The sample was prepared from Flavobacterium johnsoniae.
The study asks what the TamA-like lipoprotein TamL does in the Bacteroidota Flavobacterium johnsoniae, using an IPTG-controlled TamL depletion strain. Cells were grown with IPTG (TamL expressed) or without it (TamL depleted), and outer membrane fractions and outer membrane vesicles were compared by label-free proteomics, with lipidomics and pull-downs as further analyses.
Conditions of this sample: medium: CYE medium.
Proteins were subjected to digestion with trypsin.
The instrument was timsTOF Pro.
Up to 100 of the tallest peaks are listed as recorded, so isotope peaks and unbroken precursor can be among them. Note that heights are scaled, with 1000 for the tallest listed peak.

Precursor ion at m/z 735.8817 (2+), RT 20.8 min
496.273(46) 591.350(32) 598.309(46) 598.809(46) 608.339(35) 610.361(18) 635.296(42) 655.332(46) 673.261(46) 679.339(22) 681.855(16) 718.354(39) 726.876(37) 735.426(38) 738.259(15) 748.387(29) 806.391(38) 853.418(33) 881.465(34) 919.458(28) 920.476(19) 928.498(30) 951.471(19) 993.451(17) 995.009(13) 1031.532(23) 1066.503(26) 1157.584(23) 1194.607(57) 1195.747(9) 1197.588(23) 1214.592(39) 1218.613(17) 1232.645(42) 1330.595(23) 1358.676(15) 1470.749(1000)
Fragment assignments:
1470.749 prec
1194.607 y10
726.876 prec-H2O++
608.339 y5
748.387 b6
1066.503 y9
679.339 y11++
951.471 y8
Call: LYKDVEDKDFAK
Estimated confidence: fairly confident, 90%
PTMs: none
Molecular formula: C67H103N15O22
Monoisotopic mass: 1469.7402 Da
Backbone bonds with an ion: 6 of 11
Order taken from the database: V5-E6, K8-K12